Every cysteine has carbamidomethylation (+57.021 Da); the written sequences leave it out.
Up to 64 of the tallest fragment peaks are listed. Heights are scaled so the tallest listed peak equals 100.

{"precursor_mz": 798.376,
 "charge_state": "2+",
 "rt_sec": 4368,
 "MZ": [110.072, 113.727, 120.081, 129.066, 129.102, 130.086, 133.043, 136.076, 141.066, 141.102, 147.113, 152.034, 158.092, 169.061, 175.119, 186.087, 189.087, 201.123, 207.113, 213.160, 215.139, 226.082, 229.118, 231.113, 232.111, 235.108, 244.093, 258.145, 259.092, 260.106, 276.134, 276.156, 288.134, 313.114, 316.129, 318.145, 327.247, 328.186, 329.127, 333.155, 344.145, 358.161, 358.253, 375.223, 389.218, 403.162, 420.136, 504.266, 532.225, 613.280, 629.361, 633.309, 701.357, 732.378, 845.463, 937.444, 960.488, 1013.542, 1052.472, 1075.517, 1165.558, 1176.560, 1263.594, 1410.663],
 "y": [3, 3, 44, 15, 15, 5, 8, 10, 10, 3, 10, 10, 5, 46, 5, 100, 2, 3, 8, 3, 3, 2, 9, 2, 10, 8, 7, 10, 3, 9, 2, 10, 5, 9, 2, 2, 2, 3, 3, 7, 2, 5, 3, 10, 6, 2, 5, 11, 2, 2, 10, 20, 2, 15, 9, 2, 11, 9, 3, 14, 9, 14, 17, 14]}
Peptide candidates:
1) GQFSTDDLVEEVEK, near certain
Monoisotopic mass: 1594.7362 Da | Matched intensity: 72% | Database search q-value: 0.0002
Explained peaks:
120.081: Imm-F
129.102: y1-H2O+
130.086: y1-NH3+
147.113: y1+
158.092: a2+
169.061: b2-NH3+
186.087: b2+
189.087: int ST
201.123: int DL-CO
207.113: int FS-CO
213.160: int LV
229.118: int DL
235.108: int FS
258.145: y2-H2O+
259.092: int EE
276.134: int QF
276.156: y2+
316.129: b3-NH3+
328.186: int DLV
333.155: b3+
344.145: int DDL
358.161: int VEE
375.223: y3+
403.162: b4-NH3+
504.266: y4+
633.309: y5+
732.378: y6+
845.463: y7+
960.488: y8+
1075.517: y9+
1176.560: y10+
1263.594: y11+
1410.663: y12+

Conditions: Protein digestion was performed with trypsin. Which instrument? Q Exactive.